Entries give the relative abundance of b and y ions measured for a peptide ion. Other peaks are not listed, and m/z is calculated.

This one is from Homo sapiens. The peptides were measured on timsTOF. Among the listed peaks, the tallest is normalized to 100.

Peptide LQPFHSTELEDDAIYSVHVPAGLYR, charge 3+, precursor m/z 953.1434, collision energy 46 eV
1011.573 : 100 (y9)
1074.534 : 81 (y19²⁺)
456.756 : 76 (y8²⁺)
676.378 : 76 (y6)
339.203 : 74 (b3)
798.881 : 73 (b14²⁺)
506.290 : 70 (y9²⁺)
710.362 : 69 (b6)
706.820 : 64 (b12²⁺)
1041.992 : 64 (b18²⁺)
902.947 : 63 (y16²⁺)
912.505 : 61 (y8)
923.928 : 54 (b16²⁺)
1182.579 : 50 (b10)
623.330 : 49 (b5)
631.338 : 49 (y11²⁺)
549.806 : 47 (y10²⁺)
838.426 : 47 (y15²⁺)
1260.114 : 47 (y22²⁺)
1374.753 : 47 (y12)
1118.050 : 40 (y20²⁺)
1098.605 : 39 (y10)
1372.669 : 27 (y24²⁺)
1260.624 : 19 (b23²⁺)
775.446 : 14 (y7)

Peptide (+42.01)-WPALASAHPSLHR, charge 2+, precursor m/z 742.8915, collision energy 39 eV
425.262 : 100 (y3)
904.475 : 86 (y8)
668.340 : 69 (b6)
312.178 : 63 (y2)
746.406 : 58 (y6)
581.308 : 57 (b5)
817.443 : 41 (y7)
739.377 : 36 (b7)
975.512 : 22 (y9)

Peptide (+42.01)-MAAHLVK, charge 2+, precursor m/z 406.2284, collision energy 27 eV
316.133 : 100 (b3)
496.324 : 78 (y4)
638.398 : 68 (y6)
453.191 : 67 (b4)
246.181 : 61 (y2)
566.276 : 12 (b5)